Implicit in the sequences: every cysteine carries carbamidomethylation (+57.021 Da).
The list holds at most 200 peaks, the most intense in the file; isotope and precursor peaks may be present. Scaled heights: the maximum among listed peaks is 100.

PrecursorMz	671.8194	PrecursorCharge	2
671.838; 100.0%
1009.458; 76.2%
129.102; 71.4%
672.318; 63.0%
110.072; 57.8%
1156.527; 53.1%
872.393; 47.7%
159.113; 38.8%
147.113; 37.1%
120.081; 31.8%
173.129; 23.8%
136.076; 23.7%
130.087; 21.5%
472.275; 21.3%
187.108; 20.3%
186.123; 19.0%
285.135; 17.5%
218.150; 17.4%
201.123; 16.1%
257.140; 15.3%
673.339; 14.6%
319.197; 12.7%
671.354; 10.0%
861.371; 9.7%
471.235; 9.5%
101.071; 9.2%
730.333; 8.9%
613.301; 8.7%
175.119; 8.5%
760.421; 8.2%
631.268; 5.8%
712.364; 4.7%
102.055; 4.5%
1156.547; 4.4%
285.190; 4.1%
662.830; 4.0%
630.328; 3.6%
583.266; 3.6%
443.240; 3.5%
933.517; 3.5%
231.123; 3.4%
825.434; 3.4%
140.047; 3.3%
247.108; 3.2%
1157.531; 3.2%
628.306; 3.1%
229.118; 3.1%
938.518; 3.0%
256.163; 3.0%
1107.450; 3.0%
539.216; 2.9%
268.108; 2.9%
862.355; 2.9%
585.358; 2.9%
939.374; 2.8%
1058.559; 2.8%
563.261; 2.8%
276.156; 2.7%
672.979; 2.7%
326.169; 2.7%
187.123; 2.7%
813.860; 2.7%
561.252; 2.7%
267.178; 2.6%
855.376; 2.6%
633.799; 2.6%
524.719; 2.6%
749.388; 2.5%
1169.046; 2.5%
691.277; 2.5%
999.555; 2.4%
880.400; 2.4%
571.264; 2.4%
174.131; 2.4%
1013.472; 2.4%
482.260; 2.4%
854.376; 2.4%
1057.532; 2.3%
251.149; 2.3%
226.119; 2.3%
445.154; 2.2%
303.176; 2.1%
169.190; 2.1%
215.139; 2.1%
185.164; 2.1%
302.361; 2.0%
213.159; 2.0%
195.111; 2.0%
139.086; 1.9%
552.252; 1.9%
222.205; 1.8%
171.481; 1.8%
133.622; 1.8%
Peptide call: SVFHCVMYTAK
How sure: 99%
Modifications: only the fixed ones
Mass error: +2.4 ppm
Share of listed intensity explained: 59%
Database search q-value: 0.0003
From protein: Mitochondrial dicarboxylate carrier (NEMVEDRAFT_v1g189804, A7SH35)
Fragment assignments: 147.11 y1, 218.15 y2, 319.20 y3, 482.26 y4, 613.30 y5, 712.36 y6, 872.39 y7, 1009.46 y8, 1156.53 y9, 628.31 y10 2+, 187.11 b2, 471.24 b4, 631.27 b5, 730.33 b6, 861.37 b7, 129.10 y1-H2O, 130.09 y1-NH3, 201.12 y2-NH3, 855.38 y7-NH3, 159.11 a2, 443.24 a4, 257.14 internal FH-CO, 285.14 internal FH, 110.07 immonium H, 120.08 immonium F, 136.08 immonium Y, 1157.53 y9 iso1

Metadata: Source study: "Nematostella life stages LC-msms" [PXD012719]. The sample material stems from Nematostella vectensis. Peptides were generated by digestion with trypsin. Measured on Q Exactive. Fragments with a clear isotope pattern were recalculated as singly charged ions.